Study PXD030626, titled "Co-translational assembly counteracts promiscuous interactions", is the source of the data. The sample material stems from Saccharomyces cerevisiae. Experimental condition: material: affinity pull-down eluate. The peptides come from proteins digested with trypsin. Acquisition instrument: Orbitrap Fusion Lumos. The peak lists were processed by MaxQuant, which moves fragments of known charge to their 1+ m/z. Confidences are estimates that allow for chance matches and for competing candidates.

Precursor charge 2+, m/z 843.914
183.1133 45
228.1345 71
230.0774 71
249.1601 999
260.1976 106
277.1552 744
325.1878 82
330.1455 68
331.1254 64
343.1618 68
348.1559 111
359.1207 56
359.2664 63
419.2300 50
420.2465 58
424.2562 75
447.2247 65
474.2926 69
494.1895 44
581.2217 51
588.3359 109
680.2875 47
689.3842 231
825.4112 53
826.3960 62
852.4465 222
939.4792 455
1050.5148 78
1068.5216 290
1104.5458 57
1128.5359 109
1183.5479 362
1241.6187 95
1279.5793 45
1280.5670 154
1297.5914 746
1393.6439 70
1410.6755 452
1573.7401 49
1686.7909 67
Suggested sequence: IYINDESYTNDVLK
Certainty: 0.99
Other possibilities: none
Formula: C75H115N17O27 | Calculated monoisotopic mass: 1685.8148 Da | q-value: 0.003 | Protein's organism: Saccharomyces cerevisiae | Cleavage: one end was not made by the enzyme
Fragment annotation:
183.1133 45 n/a
228.1345 71 internal IN
230.0774 71 internal ND
249.1601 999 a2
260.1976 106 y2
277.1552 744 b2
325.1878 82 n/a
330.1455 68 n/a
331.1254 64 internal TND
343.1618 68 internal IND
348.1559 111 n/a
359.1207 56 internal NDE
359.2664 63 y3
419.2300 50 n/a
420.2465 58 n/a
424.2562 75 n/a
447.2247 65 n/a
474.2926 69 y4
494.1895 44 internal YTND
581.2217 51 n/a
588.3359 109 y5
680.2875 47 n/a
689.3842 231 y6
825.4112 53 n/a
826.3960 62 n/a
852.4465 222 y7
939.4792 455 y8
1050.5148 78 y9-H2O
1068.5216 290 y9
1104.5458 57 n/a
1128.5359 109 n/a
1183.5479 362 y10
1241.6187 95 n/a
1279.5793 45 y11-H2O
1280.5670 154 y11-NH3
1297.5914 746 y11
1393.6439 70 y12-NH3
1410.6755 452 y12
1573.7401 49 y13
1686.7909 67 n/a